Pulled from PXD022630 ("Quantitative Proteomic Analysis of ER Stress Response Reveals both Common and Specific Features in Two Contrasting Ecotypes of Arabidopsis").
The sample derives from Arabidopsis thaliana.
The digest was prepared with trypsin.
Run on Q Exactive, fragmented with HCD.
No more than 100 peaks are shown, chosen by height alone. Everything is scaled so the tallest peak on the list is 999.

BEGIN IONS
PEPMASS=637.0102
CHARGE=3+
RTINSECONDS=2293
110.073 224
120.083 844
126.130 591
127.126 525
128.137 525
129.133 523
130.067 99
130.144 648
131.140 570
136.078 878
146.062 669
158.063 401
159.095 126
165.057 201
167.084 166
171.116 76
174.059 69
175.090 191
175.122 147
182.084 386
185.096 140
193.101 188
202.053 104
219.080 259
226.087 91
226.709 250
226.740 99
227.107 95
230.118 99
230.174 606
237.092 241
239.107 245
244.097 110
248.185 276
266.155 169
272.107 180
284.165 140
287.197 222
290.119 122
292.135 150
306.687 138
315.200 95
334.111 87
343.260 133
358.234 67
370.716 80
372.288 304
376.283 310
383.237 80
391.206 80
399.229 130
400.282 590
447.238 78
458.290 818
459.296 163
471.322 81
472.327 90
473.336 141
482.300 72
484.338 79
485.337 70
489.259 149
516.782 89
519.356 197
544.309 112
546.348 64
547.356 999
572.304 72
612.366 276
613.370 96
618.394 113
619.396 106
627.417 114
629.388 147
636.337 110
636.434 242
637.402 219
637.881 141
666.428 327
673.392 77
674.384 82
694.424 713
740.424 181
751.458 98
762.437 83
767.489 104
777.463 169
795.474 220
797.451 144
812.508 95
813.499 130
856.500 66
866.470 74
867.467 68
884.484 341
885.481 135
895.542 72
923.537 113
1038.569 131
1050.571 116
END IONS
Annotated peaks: 126.130 reporter ion | 127.126 reporter ion | 128.137 reporter ion | 129.133 reporter ion | 130.144 reporter ion | 131.140 reporter ion | 136.078 imm(Y) | 182.084 y1 | 230.174 cleaved tag | 239.107 y2 | 343.260 b1 | 458.290 b2 | 459.296 b2 M+1 | 612.366 b4 | 613.370 b4 M+1 | 740.424 b5 | 797.451 b6 | 866.470 b7-H2O | 867.467 b7-H2O M+1 | 884.484 b7 | 885.481 b7 M+1
Candidate: [TMT6plex]-IDPGQGSPSVVYQLGY - very high, 99%
Mods: a TMT 6/10/11-plex tag on the N-terminus; Chemical formula: C84[13C]4H134N19[15N]O27; Calculated mass: 1907.9832 Da; Error: +13.4 ppm; Explained intensity: 36%; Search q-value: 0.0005; Protein match: Transmembrane 9 superfamily member 9 (TMN9, Q9C5N2); Protein's organism: Arabidopsis thaliana; Measured neutral mass: 1908.009 Da; Specificity: one end was not made by the enzyme